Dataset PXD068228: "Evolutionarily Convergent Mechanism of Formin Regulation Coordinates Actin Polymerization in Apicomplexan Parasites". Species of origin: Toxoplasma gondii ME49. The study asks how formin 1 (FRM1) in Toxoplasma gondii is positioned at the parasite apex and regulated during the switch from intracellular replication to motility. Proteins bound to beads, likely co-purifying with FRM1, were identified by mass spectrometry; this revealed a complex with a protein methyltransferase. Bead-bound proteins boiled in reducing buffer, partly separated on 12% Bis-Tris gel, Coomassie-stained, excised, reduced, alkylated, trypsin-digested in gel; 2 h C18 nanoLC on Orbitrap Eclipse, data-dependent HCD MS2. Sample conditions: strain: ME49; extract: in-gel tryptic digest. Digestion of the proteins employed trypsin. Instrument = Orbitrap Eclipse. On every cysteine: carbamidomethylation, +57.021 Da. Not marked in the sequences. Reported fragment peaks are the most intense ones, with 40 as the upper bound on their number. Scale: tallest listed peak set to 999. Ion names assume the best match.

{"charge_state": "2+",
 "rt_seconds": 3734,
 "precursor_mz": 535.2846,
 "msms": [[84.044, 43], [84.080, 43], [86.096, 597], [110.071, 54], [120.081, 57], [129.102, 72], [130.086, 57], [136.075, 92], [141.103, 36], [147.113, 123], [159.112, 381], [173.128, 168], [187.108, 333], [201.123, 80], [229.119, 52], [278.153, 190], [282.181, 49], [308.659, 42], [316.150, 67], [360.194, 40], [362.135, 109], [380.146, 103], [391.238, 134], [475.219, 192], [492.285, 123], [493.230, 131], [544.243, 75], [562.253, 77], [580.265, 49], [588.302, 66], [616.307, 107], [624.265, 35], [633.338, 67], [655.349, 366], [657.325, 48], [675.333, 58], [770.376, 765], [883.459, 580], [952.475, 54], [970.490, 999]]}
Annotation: y1 +K = 147.113; y2 +M = 278.153; y3 +I = 391.238; y4 +T = 492.285; y5 +Y = 655.349; y6 +D = 770.376; y7 +I = 883.459; y8 +S = 970.490; b2 +VS = 187.108; y1-H2O = 129.102; y1-NH3 = 130.086; y8-H2O = 952.475; b3-H2O = 282.181; a2 = 159.112; internal SI-CO = 173.128; internal SI = 201.123; internal ID = 229.119; internal SID = 316.150; internal DYT-H2O = 362.135; internal DYT = 380.146; internal IDYT = 493.230; K-NH3 immonium = 84.080; L/I immonium = 86.096; Y immonium = 136.075
Call: VSIDYTIMK (confidence 99%)
Elemental formula: C48H80N10O15S
Theoretical neutral mass: 1068.5525 Da
Error: +2.0 ppm
Explained intensity: 84%
From protein: Trypsin domain-containing protein (TGME49_262920, S8F4S0)
Position in protein: 787-795
Species: Toxoplasma gondii
Stretches of unproven order: none